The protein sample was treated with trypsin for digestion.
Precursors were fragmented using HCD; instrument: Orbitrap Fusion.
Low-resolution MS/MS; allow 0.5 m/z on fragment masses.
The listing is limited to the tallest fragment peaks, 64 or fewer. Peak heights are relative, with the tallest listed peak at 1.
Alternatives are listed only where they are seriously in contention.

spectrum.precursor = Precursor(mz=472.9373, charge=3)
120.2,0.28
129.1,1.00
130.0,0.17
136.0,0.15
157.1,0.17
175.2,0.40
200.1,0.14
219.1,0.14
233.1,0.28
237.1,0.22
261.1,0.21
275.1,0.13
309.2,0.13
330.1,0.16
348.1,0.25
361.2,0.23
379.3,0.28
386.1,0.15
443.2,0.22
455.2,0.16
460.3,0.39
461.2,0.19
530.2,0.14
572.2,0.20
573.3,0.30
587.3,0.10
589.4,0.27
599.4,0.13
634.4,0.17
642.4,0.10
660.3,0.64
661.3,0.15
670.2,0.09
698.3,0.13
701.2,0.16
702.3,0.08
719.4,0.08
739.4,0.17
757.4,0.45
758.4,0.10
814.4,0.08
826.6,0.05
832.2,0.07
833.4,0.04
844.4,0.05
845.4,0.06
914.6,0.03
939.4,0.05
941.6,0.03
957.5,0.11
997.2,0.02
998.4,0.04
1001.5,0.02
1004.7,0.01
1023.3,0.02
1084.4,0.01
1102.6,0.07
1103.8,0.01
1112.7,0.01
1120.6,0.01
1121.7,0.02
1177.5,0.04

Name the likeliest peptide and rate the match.
AKPYSLPSLVWR
Assignment confidence: secure, 99%

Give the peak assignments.
| m/z | ion |
|---|---|
| 136.0 | immonium Y |
| 157.1 | y1-H2O |
| 175.2 | y1 |
| 200.1 | b2 |
| 361.2 | y2 |
| 379.3 | y6 2+ or b7 2+ |
| 443.2 | b4-NH3 or y3-NH3 |
| 460.3 | y3 or b4 |
| 530.2 | b5-NH3 |
| 573.3 | y4 |
| 642.4 | y5-H2O or b6-H2O |
| 660.3 | y5 or b6 |
| 739.4 | b7-H2O or y6-H2O |
| 757.4 | y6 or b7 |
| 826.6 | b8-H2O |
| 844.4 | b8 |
| 957.5 | y8 or b9 |
| 1102.6 | y9-H2O |
| 1103.8 | y9-H2O 13C |
| 1120.6 | y9 |